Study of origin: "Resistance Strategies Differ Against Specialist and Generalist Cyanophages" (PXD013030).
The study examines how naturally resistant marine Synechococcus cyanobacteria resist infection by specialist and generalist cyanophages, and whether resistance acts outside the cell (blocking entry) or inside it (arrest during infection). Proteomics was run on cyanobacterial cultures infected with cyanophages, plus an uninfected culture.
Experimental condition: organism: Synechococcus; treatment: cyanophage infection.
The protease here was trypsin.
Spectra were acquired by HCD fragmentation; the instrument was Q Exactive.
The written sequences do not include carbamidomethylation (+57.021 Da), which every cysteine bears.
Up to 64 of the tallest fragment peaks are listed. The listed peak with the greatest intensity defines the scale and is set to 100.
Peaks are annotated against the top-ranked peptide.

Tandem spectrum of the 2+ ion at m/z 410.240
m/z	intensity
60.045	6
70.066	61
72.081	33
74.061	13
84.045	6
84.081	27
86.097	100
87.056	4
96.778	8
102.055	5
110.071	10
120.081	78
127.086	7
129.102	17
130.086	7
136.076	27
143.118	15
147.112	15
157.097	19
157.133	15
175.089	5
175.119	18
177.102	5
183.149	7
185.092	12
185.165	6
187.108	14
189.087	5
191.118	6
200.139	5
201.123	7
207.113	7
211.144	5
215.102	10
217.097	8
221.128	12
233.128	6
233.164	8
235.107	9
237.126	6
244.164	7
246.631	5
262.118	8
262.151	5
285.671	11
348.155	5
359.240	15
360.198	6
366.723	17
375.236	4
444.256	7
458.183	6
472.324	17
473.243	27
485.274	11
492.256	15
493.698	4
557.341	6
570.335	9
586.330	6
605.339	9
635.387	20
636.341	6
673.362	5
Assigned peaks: 175.12 y1 +R | 359.24 y3 +LA | 472.32 y4 +L | 635.39 y5 +Y | 366.72 y6(2+) +P | 185.09 b2 +SP | 348.16 b3 +Y | 60.05 a1 | 157.10 a2 | 70.07 Imm-P | 86.10 Imm-L/I | 136.08 Imm-Y
Best hit: SPYLLAR [0.70]
Observed mass: 818.465 Da